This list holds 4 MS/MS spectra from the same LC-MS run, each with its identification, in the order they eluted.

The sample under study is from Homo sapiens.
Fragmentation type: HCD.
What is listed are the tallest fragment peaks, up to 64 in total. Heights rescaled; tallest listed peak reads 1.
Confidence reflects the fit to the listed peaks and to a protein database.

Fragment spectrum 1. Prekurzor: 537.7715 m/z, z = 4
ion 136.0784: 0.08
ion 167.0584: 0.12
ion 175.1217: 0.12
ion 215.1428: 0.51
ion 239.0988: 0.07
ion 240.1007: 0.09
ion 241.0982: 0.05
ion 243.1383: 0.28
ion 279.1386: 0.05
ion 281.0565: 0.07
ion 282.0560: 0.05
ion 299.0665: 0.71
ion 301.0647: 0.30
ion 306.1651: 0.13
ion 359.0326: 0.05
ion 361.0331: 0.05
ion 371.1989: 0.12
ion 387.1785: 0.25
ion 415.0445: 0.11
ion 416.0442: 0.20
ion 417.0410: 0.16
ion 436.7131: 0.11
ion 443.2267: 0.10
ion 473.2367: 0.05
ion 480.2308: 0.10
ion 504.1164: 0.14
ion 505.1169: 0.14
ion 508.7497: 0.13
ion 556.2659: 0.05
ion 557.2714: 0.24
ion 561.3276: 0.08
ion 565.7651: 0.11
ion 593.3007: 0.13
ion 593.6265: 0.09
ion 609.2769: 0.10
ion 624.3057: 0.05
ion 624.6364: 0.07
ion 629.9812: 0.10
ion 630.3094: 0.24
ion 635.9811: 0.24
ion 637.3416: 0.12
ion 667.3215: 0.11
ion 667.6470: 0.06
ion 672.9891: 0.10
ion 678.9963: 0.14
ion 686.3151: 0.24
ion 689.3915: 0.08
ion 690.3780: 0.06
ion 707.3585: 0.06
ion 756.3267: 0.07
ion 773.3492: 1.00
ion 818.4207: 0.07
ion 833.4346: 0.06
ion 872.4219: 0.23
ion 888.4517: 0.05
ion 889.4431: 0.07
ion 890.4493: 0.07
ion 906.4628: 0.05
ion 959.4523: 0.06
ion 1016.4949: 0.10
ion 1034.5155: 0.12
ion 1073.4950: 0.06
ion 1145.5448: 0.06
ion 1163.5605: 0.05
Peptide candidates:
1) [+42.0106]-KSLLRYQSGGGSVSENHMR (confidence 0.99)
Chemical formula: C89H146N30O30S; Source protein: Cytochrome P450 20A1 (CYP20A1, Q6UW02); Order taken from the database: K1-L3, L4-Q7
Peaks accounted for: 175.1217 -> y1, 306.1651 -> y2, 443.2267 -> y3, 557.2714 -> y4, 279.1386 -> y4^2, 686.3151 -> y5, 773.3492 -> y6, 387.1785 -> y6^2, 872.4219 -> y7, 436.7131 -> y7^2, 959.4523 -> y8, 480.2308 -> y8^2, 1073.4950 -> y10, 565.7651 -> y11^2, 609.2769 -> y12^2, 889.4431 -> y16^2, 593.3007 -> y16^3, 756.3267 -> y6-NH3, 561.3276 -> int. LRYQ, 136.0784 -> imm Y

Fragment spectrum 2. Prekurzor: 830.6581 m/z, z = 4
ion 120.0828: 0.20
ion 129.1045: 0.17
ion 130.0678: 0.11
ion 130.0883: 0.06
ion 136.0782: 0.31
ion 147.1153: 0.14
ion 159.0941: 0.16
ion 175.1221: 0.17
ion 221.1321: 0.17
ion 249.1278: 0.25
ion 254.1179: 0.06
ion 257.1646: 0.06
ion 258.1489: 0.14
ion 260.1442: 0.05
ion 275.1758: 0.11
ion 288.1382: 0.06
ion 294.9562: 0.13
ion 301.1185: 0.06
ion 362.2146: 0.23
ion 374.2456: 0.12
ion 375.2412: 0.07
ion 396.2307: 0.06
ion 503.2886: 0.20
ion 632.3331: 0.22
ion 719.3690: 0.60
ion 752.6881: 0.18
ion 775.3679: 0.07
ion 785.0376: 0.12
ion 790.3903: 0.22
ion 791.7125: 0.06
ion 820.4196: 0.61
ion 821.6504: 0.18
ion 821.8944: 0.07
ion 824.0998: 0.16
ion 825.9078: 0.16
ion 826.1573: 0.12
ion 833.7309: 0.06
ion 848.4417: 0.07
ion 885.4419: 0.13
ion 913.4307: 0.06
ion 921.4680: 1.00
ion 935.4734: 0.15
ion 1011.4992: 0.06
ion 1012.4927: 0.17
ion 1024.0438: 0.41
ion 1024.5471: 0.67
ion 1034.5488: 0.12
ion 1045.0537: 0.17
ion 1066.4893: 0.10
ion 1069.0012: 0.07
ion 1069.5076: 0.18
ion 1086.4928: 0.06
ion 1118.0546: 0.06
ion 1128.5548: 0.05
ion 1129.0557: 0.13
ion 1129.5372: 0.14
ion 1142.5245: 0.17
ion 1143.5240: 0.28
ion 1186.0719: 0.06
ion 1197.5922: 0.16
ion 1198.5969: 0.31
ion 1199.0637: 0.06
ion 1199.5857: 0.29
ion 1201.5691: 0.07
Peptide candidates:
1) [+42.0106]-FSLASC[+57.0215]IITAKLC[+57.0215]TWAIC[+57.0215]FLTTSEEVQK (confidence 0.90)
Chemical formula: C148H235N35O45S3; Source protein: Cytochrome P450 20A1 (CYP20A1, Q6UW02); Order taken from the database: F1-F19
Peaks accounted for: 147.1153 -> y1, 275.1758 -> y2, 374.2456 -> y3, 503.2886 -> y4, 632.3331 -> y5, 719.3690 -> y6, 820.4196 -> y7, 921.4680 -> y8, 1034.5488 -> y9, 129.1045 -> y1-H2O, 130.0883 -> y1-NH3, 257.1646 -> y2-H2O, 258.1489 -> y2-NH3, 249.1278 -> a2, 362.2146 -> a3, 120.0828 -> imm F, 159.0941 -> imm W

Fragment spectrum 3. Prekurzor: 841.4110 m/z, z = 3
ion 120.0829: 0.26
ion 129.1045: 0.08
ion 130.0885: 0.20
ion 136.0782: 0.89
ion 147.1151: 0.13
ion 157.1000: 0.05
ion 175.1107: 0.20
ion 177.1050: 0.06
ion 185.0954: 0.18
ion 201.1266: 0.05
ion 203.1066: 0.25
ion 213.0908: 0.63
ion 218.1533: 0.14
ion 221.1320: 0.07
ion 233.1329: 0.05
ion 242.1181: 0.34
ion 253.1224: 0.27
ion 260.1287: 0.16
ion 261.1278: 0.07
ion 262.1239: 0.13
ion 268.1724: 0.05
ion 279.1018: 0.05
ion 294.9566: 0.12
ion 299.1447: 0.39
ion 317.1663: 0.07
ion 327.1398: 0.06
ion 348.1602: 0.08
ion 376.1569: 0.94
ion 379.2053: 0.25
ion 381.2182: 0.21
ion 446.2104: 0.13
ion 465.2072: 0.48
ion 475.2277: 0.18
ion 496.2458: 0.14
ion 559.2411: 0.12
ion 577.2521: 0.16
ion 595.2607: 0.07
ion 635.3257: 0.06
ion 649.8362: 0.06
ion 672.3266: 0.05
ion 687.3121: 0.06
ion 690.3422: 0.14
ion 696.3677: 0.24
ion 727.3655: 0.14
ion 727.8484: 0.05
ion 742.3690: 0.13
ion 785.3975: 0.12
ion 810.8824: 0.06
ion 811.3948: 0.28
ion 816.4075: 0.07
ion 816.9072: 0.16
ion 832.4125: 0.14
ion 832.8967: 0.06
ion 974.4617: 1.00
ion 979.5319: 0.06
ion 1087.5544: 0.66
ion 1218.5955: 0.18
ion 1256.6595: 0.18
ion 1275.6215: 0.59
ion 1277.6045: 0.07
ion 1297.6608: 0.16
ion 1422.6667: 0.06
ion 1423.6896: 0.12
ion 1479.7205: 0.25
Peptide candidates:
1) RTHFGGGKTTGFGMIYDSLDYAK (confidence 0.90)
Chemical formula: C113H168N30O34S; Source protein: Small ribosomal subunit protein eS24 (RPS24, P62847); Order taken from the database: R1-F12, S18-L19
Peaks accounted for: 147.1151 -> y1, 218.1533 -> y2, 381.2182 -> y3, 496.2458 -> y4, 696.3677 -> y6, 811.3948 -> y7, 974.4617 -> y8, 1087.5544 -> y9, 1218.5955 -> y10, 1275.6215 -> y11, 129.1045 -> y1-H2O, 130.0885 -> y1-NH3, 201.1266 -> y2-NH3, 832.8967 -> y15-NH3^2, 242.1181 -> int. TTG-H2O, 260.1287 -> int. TTG, 262.1239 -> int. FGG, 120.0829 -> imm F, 136.0782 -> imm Y

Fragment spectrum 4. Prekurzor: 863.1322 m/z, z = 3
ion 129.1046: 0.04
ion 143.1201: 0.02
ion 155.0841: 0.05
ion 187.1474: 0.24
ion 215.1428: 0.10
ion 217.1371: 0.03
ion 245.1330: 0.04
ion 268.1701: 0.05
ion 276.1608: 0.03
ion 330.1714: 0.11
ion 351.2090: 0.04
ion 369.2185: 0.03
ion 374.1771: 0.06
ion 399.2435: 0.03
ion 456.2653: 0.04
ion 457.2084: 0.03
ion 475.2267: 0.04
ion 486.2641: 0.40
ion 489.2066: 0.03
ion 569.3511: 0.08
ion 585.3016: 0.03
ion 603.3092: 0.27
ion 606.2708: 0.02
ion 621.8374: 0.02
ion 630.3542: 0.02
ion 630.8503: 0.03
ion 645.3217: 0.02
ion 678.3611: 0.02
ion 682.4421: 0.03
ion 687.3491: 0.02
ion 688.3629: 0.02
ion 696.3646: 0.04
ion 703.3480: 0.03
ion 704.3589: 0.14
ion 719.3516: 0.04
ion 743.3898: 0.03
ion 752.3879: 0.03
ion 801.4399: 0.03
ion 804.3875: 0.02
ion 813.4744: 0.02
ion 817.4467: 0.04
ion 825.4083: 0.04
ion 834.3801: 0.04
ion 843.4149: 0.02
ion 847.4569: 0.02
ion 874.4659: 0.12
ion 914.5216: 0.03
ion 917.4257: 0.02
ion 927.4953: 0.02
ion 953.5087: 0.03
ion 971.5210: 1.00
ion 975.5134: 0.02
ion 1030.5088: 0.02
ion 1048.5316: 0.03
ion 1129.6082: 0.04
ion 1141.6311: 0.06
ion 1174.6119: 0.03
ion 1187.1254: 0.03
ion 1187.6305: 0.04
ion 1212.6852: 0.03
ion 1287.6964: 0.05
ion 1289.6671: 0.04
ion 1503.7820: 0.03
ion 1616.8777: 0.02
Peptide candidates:
1) [+42.0106]-AVLYLYPASRQAAGIPGITPTEEK (confidence 0.90)
Chemical formula: C118H187N29O36; Source protein: Cytochrome P450 20A1 (CYP20A1, Q6UW02); Order taken from the database: A1-A13, G14-I15, P20-E22, E23-K24
Peaks accounted for: 276.1608 -> y2, 603.3092 -> y5, 704.3589 -> y6, 817.4467 -> y7, 874.4659 -> y8, 971.5210 -> y9, 486.2641 -> y9^2, 1141.6311 -> y11, 129.1046 -> y1-H2O, 585.3016 -> y5-H2O, 953.5087 -> y9-H2O, 1287.6964 -> b11-NH3, 155.0841 -> int. PG, 187.1474 -> int. IT-CO, 215.1428 -> int. IT, 268.1701 -> int. GIP, 369.2185 -> int. PGIT